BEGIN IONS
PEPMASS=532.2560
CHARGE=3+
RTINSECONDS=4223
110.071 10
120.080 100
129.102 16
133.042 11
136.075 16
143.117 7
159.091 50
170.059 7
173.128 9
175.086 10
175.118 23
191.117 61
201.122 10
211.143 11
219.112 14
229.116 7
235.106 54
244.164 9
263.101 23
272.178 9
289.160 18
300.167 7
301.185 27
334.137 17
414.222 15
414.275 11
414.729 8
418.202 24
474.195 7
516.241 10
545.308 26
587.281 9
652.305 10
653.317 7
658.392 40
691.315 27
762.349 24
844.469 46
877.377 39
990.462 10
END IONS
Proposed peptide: DFAASLIDAC[Carbamidomethyl]LENR 99%
Modified residues: carbamidomethylation on C10; Molecular formula: C67H107N19O24S; Intensity explained: 58%; Bonds covered: 9 of 13; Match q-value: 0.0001; From protein: Uncharacterized protein (Moth_1746, Q2RHP2); Species: Moorella thermoacetica; Observed mass: 1593.746 Da; Order not fixed by the main ion series: D1-F2, A4-L6, C10-L11
Peak assignments:
120.080: immonium F
133.042: immonium C(cam)
173.128: int SL-CO
175.118: y1
191.117: int FA-CO
201.122: int SL
219.112: int FA
229.116: int ID
235.106: a2
263.101: b2
289.160: y2
334.137: b3
418.202: y3
474.195: b5-H2O
587.281: b6-H2O
691.315: y5
762.349: y6
877.377: y7
990.462: y8

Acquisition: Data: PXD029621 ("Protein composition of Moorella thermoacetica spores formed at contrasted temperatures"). The sample was obtained from Moorella thermoacetica ATCC 39073. Recorded for this sample: strain: ATCC 39073; material: spores; treatment: sporulation at 55 °C; medium: meat liver agar; extract: total spore protein extract. Proteolysis was carried out with trypsin. Fragmentation was carried out by HCD, with Exactive Plus as the instrument.